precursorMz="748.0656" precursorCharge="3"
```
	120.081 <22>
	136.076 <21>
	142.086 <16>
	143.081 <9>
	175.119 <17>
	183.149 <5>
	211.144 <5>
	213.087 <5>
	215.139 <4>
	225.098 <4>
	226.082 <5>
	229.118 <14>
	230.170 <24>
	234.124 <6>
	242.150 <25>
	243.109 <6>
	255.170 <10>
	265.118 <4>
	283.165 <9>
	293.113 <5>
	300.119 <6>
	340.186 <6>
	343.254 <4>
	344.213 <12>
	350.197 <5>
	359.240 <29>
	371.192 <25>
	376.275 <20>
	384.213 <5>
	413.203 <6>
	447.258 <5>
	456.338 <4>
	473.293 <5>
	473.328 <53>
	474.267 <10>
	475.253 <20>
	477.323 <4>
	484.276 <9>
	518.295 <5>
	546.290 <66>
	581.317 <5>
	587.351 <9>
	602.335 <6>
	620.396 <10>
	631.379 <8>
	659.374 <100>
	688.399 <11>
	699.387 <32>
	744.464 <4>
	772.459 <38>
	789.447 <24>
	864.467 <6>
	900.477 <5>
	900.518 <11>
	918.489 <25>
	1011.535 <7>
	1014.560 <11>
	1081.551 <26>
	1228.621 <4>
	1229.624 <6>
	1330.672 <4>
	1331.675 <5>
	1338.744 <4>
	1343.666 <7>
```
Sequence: [+229.1629]-NMALLQNFYETTLDALR
Chance of being right: 0.99
Could also be: none
PTMs: a TMT 6/10/11-plex tag on the N-terminus; Formula: C97[13C]4H161N24[15N]O30S; Monoisotopic mass: 2241.1666 Da; Precursor error: +3.7 ppm; Share of listed intensity explained: 65%; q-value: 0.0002; Neutral mass: 2241.175 Da
Fragment annotation:
- 120.08: immonium F
- 136.08: immonium Y
- 175.12: y1
- 215.14: internal TL
- 229.12: internal LD
- 230.17: tag ion
- 242.15: internal LQ
- 243.11: internal QN
- 265.12: internal YE-CO
- 293.11: internal YE
- 344.21: b1
- 359.24: y3
- 447.26: a2
- 474.27: y4
- 475.25: b2
- 518.30: a3
- 546.29: b3
- 587.35: y5
- 631.38: a4
- 659.37: b4
- 688.40: y6
- 744.46: a5
- 772.46: b5
- 789.45: y7
- 900.48: y8-H2O
- 900.52: b6
- 918.49: y8
- 1014.56: b7
- 1081.55: y9
- 1228.62: y10
- 1229.62: y10 iso1

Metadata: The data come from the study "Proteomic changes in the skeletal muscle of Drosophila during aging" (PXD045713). The sample was sourced from Drosophila melanogaster. Conditions of this sample: run type: fraction series; strain: w1118; material: thorax (skeletal muscle), male; mixed conditions: age 1 week and 8 weeks; fraction: 14. Proteolysis: trypsin. Setup: Orbitrap Fusion, HCD.